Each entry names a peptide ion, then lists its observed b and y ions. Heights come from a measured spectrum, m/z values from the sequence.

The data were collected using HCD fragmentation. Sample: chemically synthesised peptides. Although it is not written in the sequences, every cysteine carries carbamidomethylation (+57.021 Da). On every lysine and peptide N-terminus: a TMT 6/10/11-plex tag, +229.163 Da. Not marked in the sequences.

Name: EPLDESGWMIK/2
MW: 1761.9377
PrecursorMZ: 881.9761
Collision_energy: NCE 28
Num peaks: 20
359.213 100 b1
376.276 42 y1
456.266 3 b2
489.360 16 y2
569.350 6 b3
620.400 16 y3
684.377 43 b4
702.873 17 y10++
806.480 5 y4
813.419 9 b5
863.501 9 y5
900.451 5 b6
950.533 12 y6
957.473 4 b7
1079.576 22 y7
1143.552 6 b8
1194.603 5 y8
1274.592 6 b9
1387.677 7 b10
1404.740 27 y10

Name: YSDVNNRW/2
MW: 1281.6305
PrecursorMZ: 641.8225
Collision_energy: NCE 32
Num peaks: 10
393.234 19 b1
480.266 6 b2
539.778 38 b7++
595.292 100 b3
688.353 69 y5
694.361 31 b4
803.379 6 y6
808.404 31 b5
890.411 25 y7
922.447 19 b6

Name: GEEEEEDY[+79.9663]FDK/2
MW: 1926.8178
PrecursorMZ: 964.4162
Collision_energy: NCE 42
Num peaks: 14
287.192 25 b1
376.276 100 y1
416.234 42 b2
491.303 18 y2
545.277 34 b3
638.371 10 y3
674.319 27 b4
803.362 18 b5
881.401 7 y4
932.405 12 b6
996.428 3 y5
1047.432 34 b7
1290.461 2 b8
1552.557 2 b10

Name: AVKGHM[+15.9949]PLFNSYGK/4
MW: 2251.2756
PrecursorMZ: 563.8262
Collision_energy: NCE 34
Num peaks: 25
298.684 4 y3++
301.207 1 b1
317.876 27 b5+++
366.888 100 b6+++
376.276 11 y1
379.270 2 b3++
399.239 15 b7+++
400.276 2 b2
407.781 13 b4++
433.297 86 y2
436.934 32 b8+++
476.311 78 b5++
485.956 5 b9+++
523.971 10 b10+++
549.828 82 b6++
552.981 6 b11+++
577.824 2 y8++
596.361 31 y3
598.355 5 b7++
654.897 9 b8++
683.393 24 y4
728.431 5 b9++
785.452 3 b10++
797.435 24 y5
944.504 16 y6

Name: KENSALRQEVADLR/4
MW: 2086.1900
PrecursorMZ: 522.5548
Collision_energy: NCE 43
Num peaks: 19
175.119 25 y1
288.203 100 y2
294.218 2 b1++
358.739 4 b2++
403.230 2 y3
415.760 4 b3++
419.927 3 b7+++
459.276 9 b4++
474.267 3 y4
494.795 11 b5++
505.628 7 b9+++
538.651 2 b10+++
551.337 5 b6++
562.330 3 b11+++
573.336 3 y5
600.672 13 b12+++
629.388 2 b7++
702.378 1 y6
830.437 2 y7

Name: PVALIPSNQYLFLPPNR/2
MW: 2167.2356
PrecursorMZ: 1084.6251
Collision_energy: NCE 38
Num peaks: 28
175.119 9 y1
289.162 1 y2
327.223 3 b1
386.215 3 y3
426.291 41 b2
483.267 42 y4
497.328 94 b3
596.352 6 y5
610.413 100 b4
723.497 55 b5
743.420 5 y6
856.504 5 y7
1019.567 4 y8
1021.624 2 b8
1147.626 3 y9
1149.683 3 b9
1261.669 2 y10
1312.746 2 b10
1348.701 4 y11
1425.830 2 b11
1445.754 80 y12
1558.838 15 y13
1572.899 2 b12
1671.922 10 y14
1685.983 1 b13
1742.959 9 y15
1842.027 3 y16
1994.131 2 b16

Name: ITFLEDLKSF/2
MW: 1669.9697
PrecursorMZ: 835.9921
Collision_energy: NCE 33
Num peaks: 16
343.254 100 b1
444.302 47 b2
591.370 37 b3
610.376 27 y3
704.454 30 b4
709.937 70 b8++
723.460 83 y4
753.453 33 b9++
833.497 26 b5
838.487 28 y5
948.524 78 b6
967.530 27 y6
1061.608 15 b7
1080.614 20 y7
1227.682 19 y8
1328.730 52 y9

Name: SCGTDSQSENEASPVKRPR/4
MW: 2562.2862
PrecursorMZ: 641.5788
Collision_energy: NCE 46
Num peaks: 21
175.119 10 y1
272.172 18 y2
317.202 21 b1
327.889 4 y6+++
380.579 2 y8+++
428.273 2 y3
477.233 32 b2
491.330 10 y6++
534.254 44 b3
534.846 9 y7++
570.364 18 y8++
634.885 8 y9++
635.302 29 b4
691.907 13 y10++
750.329 100 b5
756.428 6 y11++
799.944 12 y12++
837.361 20 b6
907.490 1 y14++
981.652 3 y6
1068.684 1 y7

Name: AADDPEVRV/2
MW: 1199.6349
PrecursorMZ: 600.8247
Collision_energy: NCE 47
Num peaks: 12
274.187 100 y2
301.207 34 b1
372.244 16 b2
373.256 60 y3
487.271 49 b3
502.298 6 y4
599.351 66 y5
602.298 96 b4
699.351 3 b5
714.378 2 y6
828.394 9 b6
829.405 4 y7

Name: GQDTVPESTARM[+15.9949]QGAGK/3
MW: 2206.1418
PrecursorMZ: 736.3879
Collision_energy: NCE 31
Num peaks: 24
287.192 8 b1
376.276 6 y1
415.250 8 b2
418.729 3 y6++
504.334 8 y3
530.277 100 b3
532.298 5 y8++
561.356 25 y4
626.337 55 y10++
631.325 19 b4
686.357 31 b11++
689.414 14 y5
739.385 49 y12++
759.875 4 b12++
788.919 7 y13++
823.904 6 b13++
836.450 9 y6
839.443 96 y14++
887.933 6 b15++
896.957 7 y15++
956.489 40 b7
960.986 8 y16++
1043.521 7 b8
1215.605 6 b10